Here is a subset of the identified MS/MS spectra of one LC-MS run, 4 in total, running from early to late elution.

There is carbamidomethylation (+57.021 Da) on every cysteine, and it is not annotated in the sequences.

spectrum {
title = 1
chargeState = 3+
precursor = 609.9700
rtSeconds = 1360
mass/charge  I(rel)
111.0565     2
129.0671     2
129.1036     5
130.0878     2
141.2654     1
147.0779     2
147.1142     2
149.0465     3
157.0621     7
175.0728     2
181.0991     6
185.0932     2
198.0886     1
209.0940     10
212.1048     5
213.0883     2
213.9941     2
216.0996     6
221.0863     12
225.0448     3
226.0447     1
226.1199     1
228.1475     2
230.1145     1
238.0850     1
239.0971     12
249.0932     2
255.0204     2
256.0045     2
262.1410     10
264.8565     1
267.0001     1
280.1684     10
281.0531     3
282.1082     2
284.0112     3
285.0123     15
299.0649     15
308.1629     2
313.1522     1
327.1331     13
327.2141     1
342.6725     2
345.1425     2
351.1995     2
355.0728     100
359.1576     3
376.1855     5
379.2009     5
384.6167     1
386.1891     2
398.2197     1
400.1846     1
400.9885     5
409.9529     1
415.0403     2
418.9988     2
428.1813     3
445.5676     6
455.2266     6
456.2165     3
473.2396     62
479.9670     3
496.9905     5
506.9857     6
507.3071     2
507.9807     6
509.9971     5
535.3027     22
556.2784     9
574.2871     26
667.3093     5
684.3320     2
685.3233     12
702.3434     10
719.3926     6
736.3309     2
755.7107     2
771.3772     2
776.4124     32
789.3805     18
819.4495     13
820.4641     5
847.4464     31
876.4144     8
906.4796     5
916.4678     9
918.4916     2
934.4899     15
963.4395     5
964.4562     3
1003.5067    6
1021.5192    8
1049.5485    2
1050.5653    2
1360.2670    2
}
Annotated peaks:
y1 +K	147.11
y2 +D	262.14
y3 +N	376.19
y4 +P	473.24
y5 +T	574.29
y6 +Q	702.34
y7 +S	789.38
y8 +S	876.41
y9 +S	963.44
y1-H2O	129.10
y1-NH3	130.09
y3-NH3	359.16
y4-H2O	455.23
y4-NH3	456.22
y5-H2O	556.28
y6-H2O	684.33
y6-NH3	685.32
y6-H2O^2+	342.67
y7-H2O	771.38
y7-H2O^2+	386.19
b2-H2O	209.09
b3-H2O	308.16
b4-H2O	379.20
b5-H2O	535.30
b7-H2O	719.39
b8-H2O	776.41
b9-H2O	847.45
b10-H2O	934.49
b11-H2O	1021.52
internal-GA	129.07
internal-SS-CO	147.08
internal-SS-H2O	157.06
internal-SS	175.07
internal-PS	185.09
internal-SQ-H2O	198.09
internal-PN	212.10
internal-SQ	216.10
internal-AR	228.15
internal-QT	230.11
internal-TPN	313.15
internal-PND	327.13
internal-VAR	327.21
internal-RPSG	398.22
internal-PSGAS	400.18
internal-TPND	428.18
Putative peptide: EPVARPSGASSSQTPNDK
How sure: 0.99
Calculated monoisotopic mass: 1826.8759 Da | Stretches of unproven order: E1-A9

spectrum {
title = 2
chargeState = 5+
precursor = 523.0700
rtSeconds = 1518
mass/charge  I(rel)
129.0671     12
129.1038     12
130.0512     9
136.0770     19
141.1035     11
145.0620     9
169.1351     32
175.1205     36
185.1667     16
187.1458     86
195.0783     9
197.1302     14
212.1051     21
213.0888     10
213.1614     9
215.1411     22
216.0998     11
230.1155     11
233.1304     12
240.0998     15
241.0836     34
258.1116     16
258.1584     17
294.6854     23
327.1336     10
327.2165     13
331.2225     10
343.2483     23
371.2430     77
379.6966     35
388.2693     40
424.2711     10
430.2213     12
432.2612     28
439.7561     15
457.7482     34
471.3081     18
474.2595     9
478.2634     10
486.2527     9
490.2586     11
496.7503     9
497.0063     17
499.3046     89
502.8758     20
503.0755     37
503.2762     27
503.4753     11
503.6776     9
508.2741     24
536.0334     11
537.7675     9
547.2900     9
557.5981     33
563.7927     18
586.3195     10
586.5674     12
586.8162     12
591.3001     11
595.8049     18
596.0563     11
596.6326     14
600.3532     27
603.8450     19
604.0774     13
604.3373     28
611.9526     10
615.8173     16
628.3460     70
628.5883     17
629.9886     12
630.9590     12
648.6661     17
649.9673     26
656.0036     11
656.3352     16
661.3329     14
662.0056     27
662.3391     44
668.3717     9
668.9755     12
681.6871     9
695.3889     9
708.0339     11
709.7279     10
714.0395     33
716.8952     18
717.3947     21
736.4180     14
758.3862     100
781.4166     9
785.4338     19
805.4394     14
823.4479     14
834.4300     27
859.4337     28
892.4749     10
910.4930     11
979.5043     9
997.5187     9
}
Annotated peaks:
y1 +R	175.12
y3 +KE	432.26
y4 +D	547.29
y5 +N	661.33
y6 +P	758.39
y6^2+	379.70
y7 +T	859.43
y7^2+	430.22
y9^2+ +SQ	537.77
y17^3+	596.63
y19^3+ +PV	662.01
b2 +RT	258.16
b3 +L	371.24
b4 +Q	499.30
b5 +E	628.35
b14-H2O^2+	716.90
a3	343.25
a4	471.31
a5	600.35
internal-SGA	216.10
internal-PND	327.13
internal-VAR	327.22
internal-PVAR	424.27
y19^3+ 13C	662.34
b14-H2O^2+ 13C	717.39
Putative peptide: RTLQEPVARPSGASSSQTPNDKER
How sure: 0.90
Calculated monoisotopic mass: 2610.3110 Da | Stretches of unproven order: R1-T2, P6-V7, A8-S15, S16-Q17, K22-E23

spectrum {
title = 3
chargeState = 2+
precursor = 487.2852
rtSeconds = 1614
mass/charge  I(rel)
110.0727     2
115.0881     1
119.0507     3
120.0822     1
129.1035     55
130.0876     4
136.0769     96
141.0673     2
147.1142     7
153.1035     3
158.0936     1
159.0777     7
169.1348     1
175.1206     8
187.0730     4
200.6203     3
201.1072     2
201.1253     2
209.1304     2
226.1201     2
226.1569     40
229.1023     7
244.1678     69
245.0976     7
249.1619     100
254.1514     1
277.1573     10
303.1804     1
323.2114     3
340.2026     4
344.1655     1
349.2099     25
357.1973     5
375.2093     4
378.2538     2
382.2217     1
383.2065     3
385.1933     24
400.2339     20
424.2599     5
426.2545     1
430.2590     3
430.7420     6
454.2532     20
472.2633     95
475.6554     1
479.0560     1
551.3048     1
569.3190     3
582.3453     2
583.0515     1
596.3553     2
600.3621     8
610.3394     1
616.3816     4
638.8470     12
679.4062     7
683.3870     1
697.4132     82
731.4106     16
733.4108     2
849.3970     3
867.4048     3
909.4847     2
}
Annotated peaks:
y1 +K	147.11
y2 +P	244.17
y3 +M	375.21
y4 +P	472.26
y5 +K	600.36
y6 +P	697.41
y6^2+	349.21
y7^2+ +Y	430.74
b2 +LY	277.16
y1-H2O	129.10
y1-NH3	130.09
y2-H2O	226.16
y3-H2O	357.20
y4-H2O	454.25
a2	249.16
internal-PM-CO	201.11
internal-PM	229.10
internal-PKP	323.21
internal-PKPMP	551.30
imm Y	136.08
Putative peptide: LYPKPMPK
How sure: 0.99
Calculated monoisotopic mass: 972.5467 Da | Stretches of unproven order: none

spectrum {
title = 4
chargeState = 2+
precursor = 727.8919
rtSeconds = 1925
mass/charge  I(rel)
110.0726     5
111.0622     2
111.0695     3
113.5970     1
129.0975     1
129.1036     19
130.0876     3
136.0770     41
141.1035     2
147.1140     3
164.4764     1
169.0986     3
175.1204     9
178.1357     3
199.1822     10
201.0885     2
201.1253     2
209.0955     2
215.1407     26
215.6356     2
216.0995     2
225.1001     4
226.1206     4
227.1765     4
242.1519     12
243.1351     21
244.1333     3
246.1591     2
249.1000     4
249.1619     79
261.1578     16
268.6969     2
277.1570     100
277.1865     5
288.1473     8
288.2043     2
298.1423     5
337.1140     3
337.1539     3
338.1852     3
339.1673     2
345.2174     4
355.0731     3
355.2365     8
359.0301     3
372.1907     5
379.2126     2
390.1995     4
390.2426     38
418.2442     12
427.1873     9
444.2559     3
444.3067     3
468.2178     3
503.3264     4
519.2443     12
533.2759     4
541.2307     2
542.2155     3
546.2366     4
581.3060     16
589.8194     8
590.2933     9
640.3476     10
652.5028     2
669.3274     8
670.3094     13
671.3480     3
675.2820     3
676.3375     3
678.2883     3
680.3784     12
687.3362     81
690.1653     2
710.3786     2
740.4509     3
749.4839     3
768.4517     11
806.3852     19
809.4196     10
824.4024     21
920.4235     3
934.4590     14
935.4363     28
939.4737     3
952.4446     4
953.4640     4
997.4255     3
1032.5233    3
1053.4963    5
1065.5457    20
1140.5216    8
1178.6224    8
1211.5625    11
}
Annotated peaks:
y1 +K	147.11
y2 +N	261.16
y3 +E	390.20
y4 +E	519.24
y6 +PA	687.34
y7 +H	824.40
y8 +Q	952.44
y9 +I	1065.55
y9^2+	533.28
y10 +I	1178.62
y10^2+	589.82
y11^2+ +Y	671.35
b2 +LY	277.16
b3 +I	390.24
b4 +I	503.33
b6 +QH	768.45
y1-H2O	129.10
y1-NH3	130.09
y2-NH3	244.13
y3-H2O	372.19
y6-H2O	669.33
y6-NH3	670.31
y7-H2O	806.39
y8-H2O	934.46
y8-NH3	935.44
y8-NH3^2+	468.22
y10-NH3^2+	581.31
a2	249.16
a6	740.45
internal-PA-CO	141.10
internal-PA	169.10
internal-II-CO	199.18
internal-AE	201.09
internal-II	227.18
internal-IQ	242.15
internal-PAE	298.14
internal-IIQ	355.24
internal-IQH	379.21
internal-PAEE	427.19
internal-PAEEN	541.23
imm H	110.07
imm Y	136.08
Putative peptide: LYIIQHPAEENK
How sure: 0.99
Calculated monoisotopic mass: 1453.7565 Da | Stretches of unproven order: P7-A8

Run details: Species sampled: Homo sapiens. Peptides were fragmented with HCD.